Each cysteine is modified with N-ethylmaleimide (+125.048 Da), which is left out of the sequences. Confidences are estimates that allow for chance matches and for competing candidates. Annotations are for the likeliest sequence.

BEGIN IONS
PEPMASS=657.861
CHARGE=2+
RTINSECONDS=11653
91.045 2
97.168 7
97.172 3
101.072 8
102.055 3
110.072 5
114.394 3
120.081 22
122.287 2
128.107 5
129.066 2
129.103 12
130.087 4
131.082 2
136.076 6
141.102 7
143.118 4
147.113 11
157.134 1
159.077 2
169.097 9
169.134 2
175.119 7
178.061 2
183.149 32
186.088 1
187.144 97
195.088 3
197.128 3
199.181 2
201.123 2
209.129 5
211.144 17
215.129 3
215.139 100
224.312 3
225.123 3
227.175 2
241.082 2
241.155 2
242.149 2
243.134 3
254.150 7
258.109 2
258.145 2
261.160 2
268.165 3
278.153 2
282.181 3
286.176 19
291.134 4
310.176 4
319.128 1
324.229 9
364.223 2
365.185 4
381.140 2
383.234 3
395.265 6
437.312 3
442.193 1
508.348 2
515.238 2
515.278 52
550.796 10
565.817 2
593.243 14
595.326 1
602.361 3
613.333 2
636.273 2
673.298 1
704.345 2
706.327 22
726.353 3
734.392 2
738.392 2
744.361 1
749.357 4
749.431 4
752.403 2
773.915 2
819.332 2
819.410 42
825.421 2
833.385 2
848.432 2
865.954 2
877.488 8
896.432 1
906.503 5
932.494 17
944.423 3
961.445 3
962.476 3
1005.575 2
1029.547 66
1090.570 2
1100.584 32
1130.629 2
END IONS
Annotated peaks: 147.11 is y1 +K | 278.15 is y2 +M | 365.19 is y3 +S | 593.24 is y4 +C | 706.33 is y5 +I | 819.41 is y6 +L | 932.49 is y7 +I | 1029.55 is y8 +P | 515.28 is y8^2+ | 1100.58 is y9 +A | 550.80 is y9^2+ | 215.14 is b2 +TL | 286.18 is b3 +A | 129.10 is y1-H2O | 130.09 is y1-NH3 | 197.13 is b2-H2O | 268.17 is b3-H2O | 187.14 is a2 | 141.10 is AP-CO internal | 169.10 is AP internal | 183.15 is PI-CO internal | 199.18 is IL-CO internal | 211.14 is PI internal | 227.18 is IL internal | 282.18 is LAP internal | 324.23 is PIL internal | 395.27 is LAPI internal | 437.31 is PILI internal | 752.40 is PILICS internal
Shortlist: {"TLAPILICSMK": "almost certain"}
Intensity explained: 73%
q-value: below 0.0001
Protein match: Vinculin (Vinc, O46037)
Location: 199-209
Protein's organism: Drosophila melanogaster
Residues the ladder does not order: T1-L2

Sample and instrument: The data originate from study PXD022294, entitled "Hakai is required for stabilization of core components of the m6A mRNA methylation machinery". Organism(s): Drosophila melanogaster. Experimental condition: strain: S2R+; material: cells; genotype: control knockdown (lacZ dsRNA). For digestion, trypsin was used. MS instrument: Q Exactive Plus | fragmentation: HCD.